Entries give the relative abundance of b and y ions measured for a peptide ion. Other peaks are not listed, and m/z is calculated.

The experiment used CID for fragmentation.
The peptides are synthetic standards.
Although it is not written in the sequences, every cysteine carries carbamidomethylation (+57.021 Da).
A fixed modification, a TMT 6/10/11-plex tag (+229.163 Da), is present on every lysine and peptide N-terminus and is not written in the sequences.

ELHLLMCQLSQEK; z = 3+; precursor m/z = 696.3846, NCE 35
    305.182 113 [b_3++]
    359.213 38 [b_1]
    361.724 207 [b_4++]
    376.276 339 [y_1]
    418.266 207 [b_5++]
    472.297 75 [b_2]
    483.786 189 [b_6++]
    505.318 415 [y_2]
    561.295 57 [y_7++]
    563.801 151 [b_7++]
    609.356 170 [b_3]
    626.815 94 [y_8++]
    627.830 622 [b_8++]
    633.377 377 [y_3]
    684.372 584 [b_9++]
    720.409 999 [y_4]
    722.440 170 [b_4]
    727.888 189 [b_10++]
    739.899 38 [y_10++]
    791.918 358 [b_11++]
    833.493 320 [y_5]
    835.524 226 [b_5]
    856.439 735 [b_12++]
    864.971 19 [y_12++]
    961.552 94 [y_6]
    966.564 226 [b_6]
    1121.582 94 [y_7]
    1126.595 38 [b_7]
    1252.623 38 [y_8]
    1254.654 19 [b_8]

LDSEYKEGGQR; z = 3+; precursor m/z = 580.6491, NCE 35
    175.119 80 [y_1]
    303.178 20 [y_2]
    343.254 70 [b_1]
    360.199 40 [y_3]
    417.220 440 [y_4]
    452.264 90 [y_6++]
    458.281 749 [b_2]
    533.796 529 [y_7++]
    545.313 220 [b_3]
    546.263 90 [y_5]
    598.317 320 [y_8++]
    641.833 939 [y_9++]
    662.363 999 [b_7++]
    674.356 290 [b_4]
    690.874 270 [b_8++]
    699.347 160 [y_10++]
    719.385 130 [b_9++]
    783.414 509 [b_10++]
    837.419 40 [b_5]
    1437.763 10 [b_9]

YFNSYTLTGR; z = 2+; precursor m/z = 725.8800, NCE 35
    232.140 40 [y_2]
    333.188 40 [y_3]
    393.234 370 [b_1]
    399.211 30 [y_7++]
    446.272 90 [y_4]
    529.767 50 [y_9++]
    540.302 240 [b_2]
    547.320 190 [y_5]
    654.345 270 [b_3]
    710.383 300 [y_6]
    741.377 280 [b_4]
    797.415 230 [y_7]
    904.440 340 [b_5]
    911.458 450 [y_8]
    1005.488 529 [b_6]
    1058.526 999 [y_9]
    1118.572 390 [b_7]
    1219.620 160 [b_8]
    1276.641 240 [b_9]

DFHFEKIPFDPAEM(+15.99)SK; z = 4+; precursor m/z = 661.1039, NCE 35
    305.675 40 [y_3++]
    315.166 30 [b_3++]
    345.197 160 [b_1]
    370.197 40 [y_4++]
    376.276 430 [y_1]
    388.700 10 [b_4++]
    405.715 30 [y_5++]
    453.221 30 [b_5++]
    454.241 380 [y_6++]
    459.264 140 [b_7+++]
    463.308 420 [y_2]
    491.615 50 [b_8+++]
    492.266 40 [b_2]
    511.755 30 [y_7++]
    540.638 160 [b_9+++]
    578.980 689 [b_10+++]
    579.660 539 [y_11+++]
    585.289 10 [y_8++]
    610.343 360 [y_3]
    611.331 190 [b_11+++]
    622.674 20 [y_12+++]
    629.324 130 [b_3]
    631.850 110 [b_6++]
    633.815 240 [y_9++]
    635.010 440 [b_12+++]
    678.024 579 [b_13+++]
    688.392 230 [b_7++]
    690.358 40 [y_10++]
    717.383 30 [y_14+++]
    727.036 609 [b_14+++]
    739.386 180 [y_4]
    756.047 200 [b_15+++]
    766.406 80 [y_15+++]
    776.393 20 [b_4]
    810.423 110 [y_5]
    867.966 999 [b_10++]
    868.987 290 [y_11++]
    905.435 20 [b_5]
    907.476 180 [y_6]
    933.508 40 [y_12++]
    952.011 300 [b_12++]
    1007.042 40 [y_13++]
    1016.533 120 [b_13++]
    1022.503 20 [y_7]
    1149.106 20 [y_15++]
    1266.624 20 [y_9]